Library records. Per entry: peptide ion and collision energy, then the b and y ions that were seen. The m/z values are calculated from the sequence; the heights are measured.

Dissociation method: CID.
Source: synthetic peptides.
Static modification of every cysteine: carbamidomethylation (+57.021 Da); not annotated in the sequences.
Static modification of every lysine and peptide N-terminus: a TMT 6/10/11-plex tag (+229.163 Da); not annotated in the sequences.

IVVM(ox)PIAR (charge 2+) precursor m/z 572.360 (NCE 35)
175.12 200 y1
228.65 10 y4(2+)
246.16 40 y2
343.25 999 b1
359.24 10 y3
442.32 450 b2
456.29 250 y4
603.33 100 y5
688.43 669 b4
702.40 330 y6
785.48 20 b5
801.47 959 y7
898.56 170 b6
969.60 300 b7

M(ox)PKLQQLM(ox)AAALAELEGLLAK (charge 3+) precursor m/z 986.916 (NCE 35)
376.28 260 y1
377.21 40 b1
447.31 350 y2
560.40 300 y3
586.86 10 y9(2+)
600.86 20 b6(2+)
643.40 10 y10(2+)
657.40 40 b7(2+)
673.48 130 y4
730.50 490 y5
766.44 50 b9(2+)
801.96 150 b10(2+)
823.47 20 y14(2+)
831.52 20 b3
837.48 220 b11(2+)
859.55 260 y6
880.02 30 y15(2+)
894.02 250 b12(2+)
929.54 230 b13(2+)
944.60 90 b4
972.63 140 y7
994.06 200 b14(2+)
1008.07 10 y17(2+)
1050.60 360 b15(2+)
1072.66 20 b5
1101.67 190 y8
1115.12 380 b16(2+)
1143.63 200 b17(2+)
1172.71 220 y9
1200.18 350 b18(2+)
1200.72 529 b6
1243.24 30 y19(2+)
1256.72 519 b19(2+)
1285.79 90 y10
1292.24 999 b20(2+)
1313.80 20 b7
1356.83 70 y11
1427.87 40 y12
1498.90 20 y13
1531.87 10 b9
1602.91 10 b10
1645.94 10 y14

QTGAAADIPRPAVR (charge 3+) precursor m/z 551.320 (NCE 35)
175.12 30 y1
348.22 30 y6(2+)
358.23 20 b1
404.76 999 y7(2+)
442.28 40 y4
459.28 10 b2
516.30 30 b3
533.31 10 y10(2+)
587.34 30 b4
597.34 20 y12(2+)
605.84 30 b10(2+)
647.86 50 y13(2+)
658.37 30 b5
689.89 30 b12(2+)
729.41 10 b6
739.42 80 b13(2+)
808.52 10 y7
844.44 340 b7
957.52 10 b8

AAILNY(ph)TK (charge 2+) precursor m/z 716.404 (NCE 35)
301.21 280 b1
372.24 569 b2
376.28 180 y1
477.32 140 y2
485.33 769 b3
598.41 490 b4
720.35 30 y3
834.40 509 y4
947.48 999 y5
955.49 120 b6
1056.53 130 b7
1060.56 460 y6
1131.60 340 y7

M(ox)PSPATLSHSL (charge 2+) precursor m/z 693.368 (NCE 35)
356.19 130 y3
377.21 110 b1
443.22 110 y4
505.27 20 y10(2+)
556.31 60 y5
561.29 130 b3
584.31 330 b9(2+)
627.82 999 b10(2+)
657.36 80 y6
658.34 20 b4
728.39 10 y7
729.38 80 b5
825.45 60 y8
830.43 110 b6
943.51 280 b7
1009.53 120 y10
1030.54 440 b8

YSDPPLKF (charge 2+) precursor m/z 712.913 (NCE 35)
393.23 30 b1
480.27 20 b2
523.34 40 y2
595.29 999 b3
630.37 140 b7(2+)
636.43 10 y3
733.48 20 y4
830.53 909 y5
1032.59 20 y7

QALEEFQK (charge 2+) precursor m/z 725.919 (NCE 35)
358.23 509 b1
376.28 589 y1
429.27 500 b2
504.33 220 y2
511.79 20 y6(2+)
542.35 519 b3
651.40 699 y3
671.39 689 b4
780.45 519 y4
800.44 659 b5
909.49 619 y5
947.50 210 b6
1022.57 519 y6
1075.56 420 b7
1093.61 999 y7

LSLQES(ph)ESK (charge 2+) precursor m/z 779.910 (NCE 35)
343.25 320 b1
376.28 589 y1
430.29 270 b2
444.70 60 y5(2+)
463.31 480 y2
543.37 310 b3
592.35 999 y3
608.79 50 y8(2+)
671.43 470 b4
759.35 709 y4
800.47 380 b5
888.39 120 y5
967.47 10 b6
1016.45 60 y6
1096.51 140 b7
1129.53 120 y7
1183.54 150 b8
1216.57 160 y8

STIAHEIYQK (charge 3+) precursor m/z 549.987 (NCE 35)
334.20 40 y3(2+)
370.22 330 b5(2+)
376.28 250 y1
434.74 999 b6(2+)
455.27 30 y5(2+)
491.28 639 b7(2+)
504.33 310 y2
523.80 40 y6(2+)
531.33 100 b3
559.31 80 y7(2+)
572.81 300 b8(2+)
602.37 200 b4
636.84 190 b9(2+)
666.38 40 y9(2+)
667.40 649 y3
739.43 90 b5
780.48 270 y4
868.47 20 b6
909.52 80 y5